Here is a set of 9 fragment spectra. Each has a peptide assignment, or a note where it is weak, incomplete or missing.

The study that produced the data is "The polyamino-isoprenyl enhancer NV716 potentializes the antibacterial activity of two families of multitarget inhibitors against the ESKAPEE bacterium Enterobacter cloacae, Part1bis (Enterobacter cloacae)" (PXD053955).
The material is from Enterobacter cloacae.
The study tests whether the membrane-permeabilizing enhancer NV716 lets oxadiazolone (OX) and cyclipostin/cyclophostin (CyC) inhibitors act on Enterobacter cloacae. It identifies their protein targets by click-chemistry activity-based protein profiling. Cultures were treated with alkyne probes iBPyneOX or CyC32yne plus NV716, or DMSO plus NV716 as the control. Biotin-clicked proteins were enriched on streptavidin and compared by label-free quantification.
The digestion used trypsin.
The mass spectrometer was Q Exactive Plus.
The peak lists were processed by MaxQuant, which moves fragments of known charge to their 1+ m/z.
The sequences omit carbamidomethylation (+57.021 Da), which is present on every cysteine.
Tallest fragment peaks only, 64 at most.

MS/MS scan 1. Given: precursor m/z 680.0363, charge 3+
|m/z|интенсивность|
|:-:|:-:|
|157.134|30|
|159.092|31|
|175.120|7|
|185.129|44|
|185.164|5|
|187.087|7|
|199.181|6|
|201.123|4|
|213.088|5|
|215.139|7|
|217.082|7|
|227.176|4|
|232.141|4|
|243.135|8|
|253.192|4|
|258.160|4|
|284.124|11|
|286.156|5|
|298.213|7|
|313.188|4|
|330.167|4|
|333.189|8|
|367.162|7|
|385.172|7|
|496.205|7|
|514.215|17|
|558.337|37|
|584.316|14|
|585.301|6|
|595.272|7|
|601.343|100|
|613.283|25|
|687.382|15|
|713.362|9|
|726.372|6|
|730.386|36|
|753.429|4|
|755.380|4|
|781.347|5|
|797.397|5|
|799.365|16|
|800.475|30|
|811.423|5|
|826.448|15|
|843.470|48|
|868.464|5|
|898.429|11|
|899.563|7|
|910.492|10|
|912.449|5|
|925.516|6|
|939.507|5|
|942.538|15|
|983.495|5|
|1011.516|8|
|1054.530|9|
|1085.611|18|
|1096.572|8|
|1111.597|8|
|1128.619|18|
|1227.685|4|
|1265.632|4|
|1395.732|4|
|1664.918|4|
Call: ALLPDATEVWVIEPK[+43.0058]TGR - 90%
From protein: 1,4-alpha-glucan branching enzyme GlgB (glgB, A0A144KHJ5)
Peak identities: 157.134 -> a2, 159.092 -> imm(W), 175.120 -> y1, 185.129 -> b2, 199.181 -> internal-LL-CO, 213.088 -> internal-PD, 215.139 -> internal-IE-CO, 227.176 -> internal-LL, 232.141 -> y2, 243.135 -> internal-IE, 258.160 -> internal-VW-CO, 284.124 -> internal-PDA, 286.156 -> internal-VW, 298.213 -> b3, 330.167 -> internal-TEV, 333.189 -> y3, 385.172 -> internal-PDAT, 514.215 -> internal-PDATE, 584.316 -> y5-NH3, 601.343 -> y5, 613.283 -> internal-PDATEV, 713.362 -> y6-NH3, 730.386 -> y6, 811.423 -> b8, 826.448 -> y7-NH3, 843.470 -> y7, 910.492 -> b9, 925.516 -> y8-NH3, 942.538 -> y8, 1096.572 -> b10, 1111.597 -> y9-NH3, 1128.619 -> y9, 1227.685 -> y10

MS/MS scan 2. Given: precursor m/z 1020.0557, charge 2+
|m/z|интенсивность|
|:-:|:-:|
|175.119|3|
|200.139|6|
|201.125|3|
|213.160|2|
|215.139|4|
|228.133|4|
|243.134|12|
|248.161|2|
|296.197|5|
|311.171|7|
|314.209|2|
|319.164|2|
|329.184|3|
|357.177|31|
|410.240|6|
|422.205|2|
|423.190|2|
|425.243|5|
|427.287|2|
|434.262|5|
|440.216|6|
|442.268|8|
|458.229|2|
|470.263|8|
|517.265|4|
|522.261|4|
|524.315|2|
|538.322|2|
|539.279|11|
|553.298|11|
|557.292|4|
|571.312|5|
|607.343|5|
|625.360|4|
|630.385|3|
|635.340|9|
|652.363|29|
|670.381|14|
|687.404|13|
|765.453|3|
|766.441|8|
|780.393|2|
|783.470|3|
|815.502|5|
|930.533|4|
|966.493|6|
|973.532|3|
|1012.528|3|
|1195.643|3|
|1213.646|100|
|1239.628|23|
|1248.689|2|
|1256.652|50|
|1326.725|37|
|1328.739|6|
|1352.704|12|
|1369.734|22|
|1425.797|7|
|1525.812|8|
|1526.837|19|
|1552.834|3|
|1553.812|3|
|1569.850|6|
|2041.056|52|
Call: LENITVLPADDK[+43.0058]GPVSVTK - 65% / something else - 35%
Peak identities: 200.139 -> internal-NI-CO, 201.125 -> internal-TV, 213.160 -> internal-VL, 215.139 -> a2, 228.133 -> internal-NI, 243.134 -> b2, 248.161 -> y2, 296.197 -> internal-ITV-H2O, 314.209 -> internal-ITV, 329.184 -> a3, 357.177 -> b3, 434.262 -> y4, 442.268 -> a4, 458.229 -> internal-ENIT, 470.263 -> b4, 553.298 -> b5-H2O, 571.312 -> b5, 630.385 -> y6, 652.363 -> b6-H2O, 670.381 -> b6, 687.404 -> y7, 765.453 -> b7-H2O, 766.441 -> b7-NH3, 783.470 -> b7, 973.532 -> y9, 1239.628 -> y12-NH3, 1256.652 -> y12, 1352.704 -> b12, 1369.734 -> y13, 1552.834 -> y15-NH3, 1569.850 -> y15

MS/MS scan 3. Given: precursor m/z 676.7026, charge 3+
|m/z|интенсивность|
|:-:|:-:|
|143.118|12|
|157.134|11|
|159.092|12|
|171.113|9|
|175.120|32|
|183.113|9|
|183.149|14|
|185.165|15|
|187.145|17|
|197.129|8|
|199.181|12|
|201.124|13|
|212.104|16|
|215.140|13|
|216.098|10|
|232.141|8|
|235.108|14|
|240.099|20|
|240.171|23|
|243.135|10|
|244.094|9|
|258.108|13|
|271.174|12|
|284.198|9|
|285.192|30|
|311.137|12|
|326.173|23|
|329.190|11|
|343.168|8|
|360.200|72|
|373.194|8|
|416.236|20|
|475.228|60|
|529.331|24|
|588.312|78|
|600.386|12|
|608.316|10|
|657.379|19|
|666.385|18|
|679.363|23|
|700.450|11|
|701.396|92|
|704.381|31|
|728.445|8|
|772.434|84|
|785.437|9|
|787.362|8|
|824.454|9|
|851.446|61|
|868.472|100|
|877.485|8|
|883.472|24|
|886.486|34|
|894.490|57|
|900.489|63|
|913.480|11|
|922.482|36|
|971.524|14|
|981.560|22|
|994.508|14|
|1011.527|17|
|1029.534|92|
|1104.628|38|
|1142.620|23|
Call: SRYPSLFAPLDLGFTTLK at M+2 - 50% / something else - 50%
Peak identities: 666.385 -> y6, 704.381 -> b6, 851.446 -> b7, 883.472 -> y16-NH3++, 894.490 -> y8, 922.482 -> b8, 1104.628 -> y10

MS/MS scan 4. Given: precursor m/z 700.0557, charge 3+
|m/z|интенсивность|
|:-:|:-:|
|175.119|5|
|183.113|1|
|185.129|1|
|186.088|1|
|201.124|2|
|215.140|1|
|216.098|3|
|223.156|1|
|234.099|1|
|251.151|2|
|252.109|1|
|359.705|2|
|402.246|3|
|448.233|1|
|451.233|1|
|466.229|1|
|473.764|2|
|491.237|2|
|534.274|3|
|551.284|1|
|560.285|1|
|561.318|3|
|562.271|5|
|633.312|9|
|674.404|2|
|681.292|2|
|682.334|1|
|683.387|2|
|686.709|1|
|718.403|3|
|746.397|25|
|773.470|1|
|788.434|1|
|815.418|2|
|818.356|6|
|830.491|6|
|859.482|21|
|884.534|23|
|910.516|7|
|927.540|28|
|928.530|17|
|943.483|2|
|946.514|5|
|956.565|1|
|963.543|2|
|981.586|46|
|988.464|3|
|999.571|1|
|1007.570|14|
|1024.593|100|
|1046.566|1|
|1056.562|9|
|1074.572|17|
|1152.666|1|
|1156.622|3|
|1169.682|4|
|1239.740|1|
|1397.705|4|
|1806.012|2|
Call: GGAPAHAALLSQPPGSLK[+43.0058]GGLR - 90%
Peak identities: 175.119 -> y1, 183.113 -> internal-LS-H2O, 185.129 -> internal-AL, 186.088 -> b3, 201.124 -> internal-LS, 216.098 -> internal-SQ, 402.246 -> y4, 448.233 -> internal-PAHAA, 473.764 -> b11++, 491.237 -> b6, 561.318 -> internal-PAHAAL, 562.271 -> b7, 633.312 -> b8, 718.403 -> a9, 746.397 -> b9, 773.470 -> y7, 830.491 -> y8, 859.482 -> b10, 910.516 -> y9-NH3, 927.540 -> y9, 946.514 -> b11, 1007.570 -> y10-NH3, 1024.593 -> y10, 1056.562 -> b12-H2O, 1074.572 -> b12

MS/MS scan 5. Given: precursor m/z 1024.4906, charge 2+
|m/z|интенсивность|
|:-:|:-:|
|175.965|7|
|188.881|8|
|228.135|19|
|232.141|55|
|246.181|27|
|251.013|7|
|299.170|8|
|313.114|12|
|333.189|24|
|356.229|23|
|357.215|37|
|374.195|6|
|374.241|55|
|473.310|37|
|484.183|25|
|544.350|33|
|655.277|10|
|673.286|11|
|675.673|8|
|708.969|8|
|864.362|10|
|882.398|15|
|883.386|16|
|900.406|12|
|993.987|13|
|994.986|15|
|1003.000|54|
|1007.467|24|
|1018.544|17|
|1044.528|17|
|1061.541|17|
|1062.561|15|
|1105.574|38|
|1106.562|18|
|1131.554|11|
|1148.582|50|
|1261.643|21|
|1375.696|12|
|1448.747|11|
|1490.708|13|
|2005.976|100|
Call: VGDGTQDNLSGCEK[+43.0058]AVQVK - 90%
Peak identities: 228.135 -> internal-NL, 246.181 -> y2, 299.170 -> internal-AVQ, 356.229 -> y3-H2O, 357.215 -> y3-NH3, 374.241 -> y3, 473.310 -> y4, 544.350 -> y5, 655.277 -> b7-H2O, 673.286 -> b7, 882.398 -> b9-H2O, 883.386 -> b9-NH3, 900.406 -> b9, 1044.528 -> y9-NH3, 1061.541 -> y9, 1131.554 -> y10-NH3, 1148.582 -> y10, 1261.643 -> y11, 1375.696 -> y12, 1490.708 -> y13

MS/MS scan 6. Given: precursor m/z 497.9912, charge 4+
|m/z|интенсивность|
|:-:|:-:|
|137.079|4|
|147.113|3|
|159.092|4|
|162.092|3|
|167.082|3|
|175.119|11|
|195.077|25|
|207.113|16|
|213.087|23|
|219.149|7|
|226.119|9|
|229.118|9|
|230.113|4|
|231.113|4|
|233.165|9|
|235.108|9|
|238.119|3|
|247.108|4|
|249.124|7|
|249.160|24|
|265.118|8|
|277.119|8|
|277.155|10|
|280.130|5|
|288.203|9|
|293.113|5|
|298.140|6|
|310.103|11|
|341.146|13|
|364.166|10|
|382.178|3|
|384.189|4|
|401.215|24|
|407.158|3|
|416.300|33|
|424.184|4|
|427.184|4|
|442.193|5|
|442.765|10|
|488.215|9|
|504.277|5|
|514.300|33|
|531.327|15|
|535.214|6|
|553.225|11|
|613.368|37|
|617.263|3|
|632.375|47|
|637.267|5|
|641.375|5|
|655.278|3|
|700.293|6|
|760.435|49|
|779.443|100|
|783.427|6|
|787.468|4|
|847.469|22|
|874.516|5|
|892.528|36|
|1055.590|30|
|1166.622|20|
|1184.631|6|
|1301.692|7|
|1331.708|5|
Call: not identified

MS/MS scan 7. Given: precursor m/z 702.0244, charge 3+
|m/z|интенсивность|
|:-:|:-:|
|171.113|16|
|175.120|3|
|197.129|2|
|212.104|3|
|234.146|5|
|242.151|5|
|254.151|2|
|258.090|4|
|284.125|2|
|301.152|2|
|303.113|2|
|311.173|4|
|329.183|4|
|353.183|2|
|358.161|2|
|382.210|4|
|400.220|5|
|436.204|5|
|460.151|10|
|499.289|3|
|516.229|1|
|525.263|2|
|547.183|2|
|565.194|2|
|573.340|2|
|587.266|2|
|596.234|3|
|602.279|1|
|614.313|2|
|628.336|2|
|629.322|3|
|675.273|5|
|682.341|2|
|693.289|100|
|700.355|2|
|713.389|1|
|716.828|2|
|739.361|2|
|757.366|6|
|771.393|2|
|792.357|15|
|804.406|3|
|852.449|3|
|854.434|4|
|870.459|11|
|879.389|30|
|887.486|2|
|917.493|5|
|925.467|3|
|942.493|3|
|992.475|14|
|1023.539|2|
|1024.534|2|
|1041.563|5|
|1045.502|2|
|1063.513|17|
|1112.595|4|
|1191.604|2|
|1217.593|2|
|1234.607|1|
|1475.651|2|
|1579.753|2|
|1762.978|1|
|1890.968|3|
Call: no reliable match

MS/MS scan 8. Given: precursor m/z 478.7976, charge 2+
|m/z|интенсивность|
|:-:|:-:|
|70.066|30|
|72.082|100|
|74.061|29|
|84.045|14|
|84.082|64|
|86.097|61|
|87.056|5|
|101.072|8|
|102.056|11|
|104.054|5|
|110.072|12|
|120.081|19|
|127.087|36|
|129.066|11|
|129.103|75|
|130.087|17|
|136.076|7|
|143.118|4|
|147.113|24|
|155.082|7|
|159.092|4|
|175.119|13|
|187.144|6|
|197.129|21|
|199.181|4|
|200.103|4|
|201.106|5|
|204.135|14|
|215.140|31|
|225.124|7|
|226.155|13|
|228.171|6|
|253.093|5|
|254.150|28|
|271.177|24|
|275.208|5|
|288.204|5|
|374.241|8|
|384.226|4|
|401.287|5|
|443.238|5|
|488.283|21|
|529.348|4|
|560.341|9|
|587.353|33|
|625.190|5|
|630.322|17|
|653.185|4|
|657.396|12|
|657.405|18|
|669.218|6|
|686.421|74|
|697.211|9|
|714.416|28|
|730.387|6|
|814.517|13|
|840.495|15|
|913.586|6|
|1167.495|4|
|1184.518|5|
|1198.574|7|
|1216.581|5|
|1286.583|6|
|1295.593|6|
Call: VK[+43.0058]VVNGLGK - 60% / [+43.0058]-VKVVNGLGK - 25% / something else - 15%
Peak identities under the best match: 72.082 -> imm(V), 84.082 -> imm(K-NH3), 86.097 -> imm(L/I), 87.056 -> imm(N), 129.103 -> y1-H2O, 130.087 -> y1-NH3, 147.113 -> y1, 204.135 -> y2, 226.155 -> b4-H2O++, 254.150 -> b2-NH3, 271.177 -> b2, 374.241 -> y4, 384.226 -> internal-VNGL, 488.283 -> y5, 587.353 -> y6, 686.421 -> y7, 840.495 -> y8-NH3

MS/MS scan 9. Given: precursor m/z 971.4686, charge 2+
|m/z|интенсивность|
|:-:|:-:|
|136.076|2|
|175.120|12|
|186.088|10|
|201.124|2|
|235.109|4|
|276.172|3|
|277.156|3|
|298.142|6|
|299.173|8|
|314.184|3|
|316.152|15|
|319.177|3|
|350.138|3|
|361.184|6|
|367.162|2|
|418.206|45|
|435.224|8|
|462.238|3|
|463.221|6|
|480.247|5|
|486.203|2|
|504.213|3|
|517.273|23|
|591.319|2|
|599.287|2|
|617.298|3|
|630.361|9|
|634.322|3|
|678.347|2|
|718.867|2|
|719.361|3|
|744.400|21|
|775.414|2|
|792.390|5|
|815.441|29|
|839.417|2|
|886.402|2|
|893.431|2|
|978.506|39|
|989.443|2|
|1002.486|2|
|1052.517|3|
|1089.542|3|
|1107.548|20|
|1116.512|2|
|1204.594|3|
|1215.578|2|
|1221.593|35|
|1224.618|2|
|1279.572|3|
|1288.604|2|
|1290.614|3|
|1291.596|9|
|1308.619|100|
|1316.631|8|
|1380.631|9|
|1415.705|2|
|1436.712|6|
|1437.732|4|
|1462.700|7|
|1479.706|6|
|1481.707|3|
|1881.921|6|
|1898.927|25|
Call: GQLYVTYNYTGYPM[+15.9949]VR at M+1 - 80% / something else - 20%
Peak identities: 136.076 -> imm(Y), 175.120 -> y1, 186.088 -> b2, 299.173 -> b3, 462.238 -> b4, 775.414 -> y7-CH4SO, 839.417 -> y7, 1002.486 -> y8, 1052.517 -> y9-CH4SO, 1116.512 -> y9, 1215.578 -> y10-CH4SO, 1279.572 -> y10, 1316.631 -> y11-CH4SO, 1380.631 -> y11, 1415.705 -> y12-CH4SO, 1479.706 -> y12